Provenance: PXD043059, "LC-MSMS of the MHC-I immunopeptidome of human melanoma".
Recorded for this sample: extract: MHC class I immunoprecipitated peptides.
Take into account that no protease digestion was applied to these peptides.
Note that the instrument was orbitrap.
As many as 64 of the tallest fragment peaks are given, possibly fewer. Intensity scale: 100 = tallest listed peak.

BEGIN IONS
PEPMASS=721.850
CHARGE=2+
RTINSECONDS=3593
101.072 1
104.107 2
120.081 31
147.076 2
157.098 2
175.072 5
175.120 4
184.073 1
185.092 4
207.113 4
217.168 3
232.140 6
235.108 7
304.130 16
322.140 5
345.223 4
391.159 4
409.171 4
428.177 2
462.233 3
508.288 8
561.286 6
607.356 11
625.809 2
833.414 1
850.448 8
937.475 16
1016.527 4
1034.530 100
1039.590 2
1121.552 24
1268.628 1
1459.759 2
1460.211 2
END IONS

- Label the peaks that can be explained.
  101.072: Q immonium, 120.081: F immonium, 147.076: a2, 157.098: internal SP-CO, 175.072: b2, 175.120: y1, 185.092: internal SP, 207.113: internal SF-CO, 232.140: y2, 235.108: internal SF, 304.130: b3-H2O, 322.140: b3, 345.223: y3, 391.159: b4-H2O, 409.171: b4, 428.177: internal PSQD, 508.288: y4, 561.286: y10 2+, 607.356: y5, 625.809: y11-H2O 2+, 833.414: y7-NH3, 850.448: y7, 937.475: y8, 1016.527: y9-H2O, 1034.530: y9, 1121.552: y10, 1268.628: y11

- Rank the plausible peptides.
  SSFSPSQDVYLGR (prob. 0.99)

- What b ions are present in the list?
  b2, b3 and b4.

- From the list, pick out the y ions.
  y1, y2, y3, y4, y5, y7, y8, y9, y10 and y11.

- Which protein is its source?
  Beta-1,3-N-acetylglucosaminyltransferase radical fringe (RFNG, Q9Y644), residues 161 to 173.